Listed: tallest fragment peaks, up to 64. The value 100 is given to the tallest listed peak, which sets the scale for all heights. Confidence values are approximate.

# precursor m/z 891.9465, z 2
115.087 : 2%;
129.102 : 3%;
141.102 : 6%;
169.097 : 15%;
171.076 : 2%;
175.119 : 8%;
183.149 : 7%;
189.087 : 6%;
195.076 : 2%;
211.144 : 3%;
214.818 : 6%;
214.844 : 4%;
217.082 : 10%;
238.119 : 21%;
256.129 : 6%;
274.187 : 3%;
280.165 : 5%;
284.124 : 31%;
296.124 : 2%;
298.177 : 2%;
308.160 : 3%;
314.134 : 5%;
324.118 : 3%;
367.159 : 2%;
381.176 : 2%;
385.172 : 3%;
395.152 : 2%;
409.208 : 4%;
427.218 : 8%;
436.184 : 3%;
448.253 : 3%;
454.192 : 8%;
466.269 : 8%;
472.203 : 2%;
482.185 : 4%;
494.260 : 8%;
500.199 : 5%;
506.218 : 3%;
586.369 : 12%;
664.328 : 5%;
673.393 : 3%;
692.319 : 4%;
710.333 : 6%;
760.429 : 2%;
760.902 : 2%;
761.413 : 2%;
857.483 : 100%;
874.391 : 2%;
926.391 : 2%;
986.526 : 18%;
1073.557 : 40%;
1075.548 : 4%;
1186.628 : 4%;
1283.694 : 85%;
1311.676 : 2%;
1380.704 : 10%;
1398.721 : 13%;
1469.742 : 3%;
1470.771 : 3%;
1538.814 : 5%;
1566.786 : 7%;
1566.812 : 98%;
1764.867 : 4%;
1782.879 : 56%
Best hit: SEPAS(fo)PISEPSSPSKVR
Reliability: 90%
Theoretical neutral mass: 1781.8796 Da
Intensity explained: 82%
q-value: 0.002
Protein: Uncharacterized protein (LOC100827723, I1IQE0)
Protein positions: 84-100
Protein's organism: Brachypodium distachyon
Identified fragments: 141.102 = PA-CO internal; 169.097 = PA internal; 175.119 = y1; 183.149 = PI-CO internal; 189.087 = a2; 211.144 = PI internal; 217.082 = b2; 274.187 = y2; 280.165 = PIS-H2O internal; 284.124 = PAS(fo) internal; 296.124 = b3-H2O; 298.177 = PIS internal; 314.134 = b3; 367.159 = b4-H2O; 381.176 = PAS(fo)P internal; 385.172 = b4; 427.218 = PISE internal; 472.203 = a5; 482.185 = b5-H2O; 494.260 = PAS(fo)PI internal; 500.199 = b5; 586.369 = y5; 673.393 = y6; 692.319 = b7-H2O; 710.333 = b7; 760.429 = y7; 857.483 = y8; 986.526 = y9; 1073.557 = y10; 1283.694 = y12; 1380.704 = y13-H2O; 1398.721 = y13; 1566.812 = y15; 1782.879 = prec

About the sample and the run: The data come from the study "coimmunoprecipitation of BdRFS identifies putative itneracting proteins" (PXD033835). Source species: Brachypodium distachyon. Experimental condition: material: leaf; health: healthy; extract: co-immunoprecipitation eluate, in-gel trypsin digest. The proteins had been digested by trypsin. Spectra were acquired on Q Exactive HF. The peak lists were processed by MaxQuant, which moves fragments of known charge to their 1+ m/z.